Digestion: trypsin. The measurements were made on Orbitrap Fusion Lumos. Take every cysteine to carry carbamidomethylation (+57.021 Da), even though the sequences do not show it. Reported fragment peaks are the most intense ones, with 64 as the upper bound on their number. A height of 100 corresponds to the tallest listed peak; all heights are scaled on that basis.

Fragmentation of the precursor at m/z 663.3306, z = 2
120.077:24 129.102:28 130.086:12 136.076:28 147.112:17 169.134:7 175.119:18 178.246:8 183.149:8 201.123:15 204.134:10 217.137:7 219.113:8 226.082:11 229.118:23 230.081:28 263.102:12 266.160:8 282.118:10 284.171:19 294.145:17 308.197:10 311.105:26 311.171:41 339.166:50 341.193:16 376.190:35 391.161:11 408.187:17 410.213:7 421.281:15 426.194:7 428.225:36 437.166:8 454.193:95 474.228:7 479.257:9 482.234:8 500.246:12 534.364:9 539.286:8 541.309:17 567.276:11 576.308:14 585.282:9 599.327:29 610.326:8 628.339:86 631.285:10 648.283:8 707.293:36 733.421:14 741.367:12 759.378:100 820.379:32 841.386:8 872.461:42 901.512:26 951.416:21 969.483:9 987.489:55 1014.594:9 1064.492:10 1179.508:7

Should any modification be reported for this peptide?
Reportable modification: yes; cyclisation to pyroglutamate on the N-terminus.

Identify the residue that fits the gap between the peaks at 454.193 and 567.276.
Difference 113.083, in line with leucine or isoleucine (L/I) (residue mass 113.084).

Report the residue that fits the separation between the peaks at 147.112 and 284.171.
The residue mass of histidine (H) is 137.059, which matches the gap of 137.059.

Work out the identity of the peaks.
- y7, 759.38
- b4, 454.19
- y6, 628.34
- y9, 987.49
- b3, 339.17
- y8, 872.46
- a3, 311.17
- y4, 428.23
- y1-H2O, 129.10
- internal ID, 229.12
- y2, 284.17
- y1, 147.11
- y5, 541.31
- y3, 341.19
- internal SI, 201.12
- y1-NH3, 130.09
- y7-H2O, 741.37
- b2, 226.08
- b5, 567.28
- internal SGH, 282.12
- y9-H2O, 969.48
- y2-H2O, 266.16
- y6-H2O, 610.33
- b4-NH3, 437.17
- y4-H2O, 410.21
- a4, 426.19

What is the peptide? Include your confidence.
[-17.0265]-QNIDLMSISGHK, 99%

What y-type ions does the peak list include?
y1, y2, y3, y4, y5, y6, y7, y8 and y9.

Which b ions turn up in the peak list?
b2, b3, b4 and b5.

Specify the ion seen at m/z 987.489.
What appears at m/z 987.489 is y9, namely the last 9 residues (DLMSISGHK), charge 1+.